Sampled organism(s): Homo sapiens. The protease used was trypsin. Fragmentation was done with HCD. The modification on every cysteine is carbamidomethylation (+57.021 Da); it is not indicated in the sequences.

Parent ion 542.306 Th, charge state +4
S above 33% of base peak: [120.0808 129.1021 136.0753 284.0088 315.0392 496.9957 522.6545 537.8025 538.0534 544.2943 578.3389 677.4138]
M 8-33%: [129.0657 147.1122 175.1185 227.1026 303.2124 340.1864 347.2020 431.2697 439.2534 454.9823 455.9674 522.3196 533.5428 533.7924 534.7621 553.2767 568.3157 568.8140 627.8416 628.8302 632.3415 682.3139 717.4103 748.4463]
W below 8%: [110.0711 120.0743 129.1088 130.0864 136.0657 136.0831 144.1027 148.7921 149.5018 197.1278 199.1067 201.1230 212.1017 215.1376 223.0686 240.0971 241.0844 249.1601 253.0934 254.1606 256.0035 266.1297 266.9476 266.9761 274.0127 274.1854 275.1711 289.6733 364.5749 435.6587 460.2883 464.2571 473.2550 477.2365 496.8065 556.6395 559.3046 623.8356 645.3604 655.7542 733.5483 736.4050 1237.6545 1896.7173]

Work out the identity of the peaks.
ion	m/z
y1	175.12
y2	303.21
y3	431.27
y4	578.34
y4++	289.67
y5	677.41
y6	748.45
y10++	568.32
y11++	632.34
y14+++	556.64
y10-H2O++	559.30
y11-NH3++	623.84
b2-H2O	240.10
b2-NH3	241.08
b13-H2O++	736.41
precursor-H2O++++	537.80
precursor-NH3++++	538.05
imm F	120.08
imm Y	136.08

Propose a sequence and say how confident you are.
#1 EQKLKLYQSATQAVFQKR - 99%

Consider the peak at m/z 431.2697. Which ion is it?
mz=431.2697; ion=y3; description=the last 3 residues (QKR), charge 1+

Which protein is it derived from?
Geranylgeranyl transferase type-2 subunit alpha (RABGGTA, Q92696), residues 22 to 39.

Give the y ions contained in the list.
y1, y2, y3, y4, y5, y6, y10, y11 and y14.

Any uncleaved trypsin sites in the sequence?
Number missed: 3, directly after K3, K5 and K17.